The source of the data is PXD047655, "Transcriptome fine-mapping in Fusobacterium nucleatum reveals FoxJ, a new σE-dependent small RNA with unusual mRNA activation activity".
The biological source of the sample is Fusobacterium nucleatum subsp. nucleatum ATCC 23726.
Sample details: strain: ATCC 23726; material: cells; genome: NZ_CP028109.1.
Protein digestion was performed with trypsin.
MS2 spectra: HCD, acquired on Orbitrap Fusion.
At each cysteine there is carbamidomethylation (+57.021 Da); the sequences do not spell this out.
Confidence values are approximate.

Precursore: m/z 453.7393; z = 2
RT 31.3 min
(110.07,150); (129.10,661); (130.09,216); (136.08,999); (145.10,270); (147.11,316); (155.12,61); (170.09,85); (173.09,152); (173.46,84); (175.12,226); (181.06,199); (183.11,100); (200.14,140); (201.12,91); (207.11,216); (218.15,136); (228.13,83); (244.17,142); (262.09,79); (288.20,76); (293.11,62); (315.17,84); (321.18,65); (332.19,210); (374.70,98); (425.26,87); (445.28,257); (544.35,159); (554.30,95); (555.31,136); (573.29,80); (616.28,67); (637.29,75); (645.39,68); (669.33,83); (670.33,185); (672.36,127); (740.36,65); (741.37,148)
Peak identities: y1 = 147.11, y2 = 218.15, y3 = 332.19, y4 = 445.28, y5 = 544.35, y6 = 645.39, b2 = 262.09, y1-H2O = 129.10, y1-NH3 = 130.09, y2-H2O = 200.14, y2-NH3 = 201.12, y3-NH3 = 315.17
Candidates: {"NM[Oxidation]TVINAK": "99%"}
Modifications: oxidation on M2; Theoretical neutral mass: 905.4641 Da; Share of listed intensity explained: 36%; Bond coverage: 6 of 7; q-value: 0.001; Protein: TonB-dependent receptor plug domain protein (HMPREF0397_0113, D5RA78); Protein positions: 48-55; Taxon: Fusobacterium nucleatum; Measured neutral mass: 905.464 Da